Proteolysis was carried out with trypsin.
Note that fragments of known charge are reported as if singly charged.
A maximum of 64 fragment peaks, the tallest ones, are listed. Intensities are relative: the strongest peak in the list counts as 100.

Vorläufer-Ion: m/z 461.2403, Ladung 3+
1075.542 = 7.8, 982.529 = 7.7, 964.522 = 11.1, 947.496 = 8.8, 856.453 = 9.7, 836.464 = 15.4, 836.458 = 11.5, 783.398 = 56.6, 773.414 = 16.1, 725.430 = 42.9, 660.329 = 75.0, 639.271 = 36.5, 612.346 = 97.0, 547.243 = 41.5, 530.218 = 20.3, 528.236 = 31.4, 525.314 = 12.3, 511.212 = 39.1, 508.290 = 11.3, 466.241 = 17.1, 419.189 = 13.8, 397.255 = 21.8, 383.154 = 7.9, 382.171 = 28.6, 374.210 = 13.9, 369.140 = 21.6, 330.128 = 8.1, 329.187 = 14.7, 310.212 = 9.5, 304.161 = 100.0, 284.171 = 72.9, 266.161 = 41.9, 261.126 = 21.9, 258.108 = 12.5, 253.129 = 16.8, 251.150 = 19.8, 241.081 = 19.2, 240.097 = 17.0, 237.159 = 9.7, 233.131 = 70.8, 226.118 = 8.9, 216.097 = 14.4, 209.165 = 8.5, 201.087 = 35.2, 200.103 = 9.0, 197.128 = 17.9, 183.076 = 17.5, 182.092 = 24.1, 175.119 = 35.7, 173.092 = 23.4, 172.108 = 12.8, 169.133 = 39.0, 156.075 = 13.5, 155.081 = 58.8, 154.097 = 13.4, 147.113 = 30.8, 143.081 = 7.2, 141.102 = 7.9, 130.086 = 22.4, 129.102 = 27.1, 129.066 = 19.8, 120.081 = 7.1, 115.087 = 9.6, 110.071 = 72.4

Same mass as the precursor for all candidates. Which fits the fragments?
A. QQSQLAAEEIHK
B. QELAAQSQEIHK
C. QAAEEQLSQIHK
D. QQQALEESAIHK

C = QAAEEQLSQIHK.

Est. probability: 99%
Fragment ions:
ion	m/z
y1	147.11
y2	284.17
y3	397.26
y4	525.31
y5	612.35
y6	725.43
y8	982.53
b2	200.10
y1-H2O	129.10
y1-NH3	130.09
y2-H2O	266.16
y4-NH3	508.29
y7-NH3	836.46
y8-H2O	964.52
b2-H2O	182.09
b2-NH3	183.08
b3-H2O	253.13
b4-H2O	382.17
b4-NH3	383.15
b5-H2O	511.21
b6-H2O	639.27
a2	172.11
int. AEE	330.13
int. SQIH	466.24
imm. H	110.07